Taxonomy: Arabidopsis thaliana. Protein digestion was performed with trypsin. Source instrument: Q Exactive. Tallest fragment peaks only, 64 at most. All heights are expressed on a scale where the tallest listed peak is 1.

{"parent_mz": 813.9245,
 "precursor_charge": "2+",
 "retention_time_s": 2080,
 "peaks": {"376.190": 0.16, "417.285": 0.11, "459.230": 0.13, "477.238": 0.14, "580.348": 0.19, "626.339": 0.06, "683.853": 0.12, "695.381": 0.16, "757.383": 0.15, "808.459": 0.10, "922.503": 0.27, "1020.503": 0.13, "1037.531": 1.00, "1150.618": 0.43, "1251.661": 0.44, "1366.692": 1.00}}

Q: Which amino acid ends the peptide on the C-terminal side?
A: K, lysine.

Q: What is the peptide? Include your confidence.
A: LFDTIDNLDYAAKK, firm

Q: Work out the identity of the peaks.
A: y4 at 417.285 | y5 at 580.348 | y6 at 695.381 | y7 at 808.459 | y8 at 922.503 | y9 at 1037.531 | y10 at 1150.618 | y11 at 1251.661 | y11 2+ at 626.339 | y12 at 1366.692 | y12 2+ at 683.853 | y13 2+ at 757.383 | b3 at 376.190 | b4 at 477.238 | y9-NH3 at 1020.503 | b4-H2O at 459.230

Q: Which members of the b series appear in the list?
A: b3 and b4.

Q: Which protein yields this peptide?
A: Oxygen-evolving enhancer protein 3-1, chloroplastic (PSBQ1, Q9XFT3), residues 186 to 199 (other genes whose proteins hold it: 3).

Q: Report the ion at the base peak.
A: The signal at m/z 1037.531 corresponds to y9, namely the last 9 residues (DNLDYAAKK), charge 1+.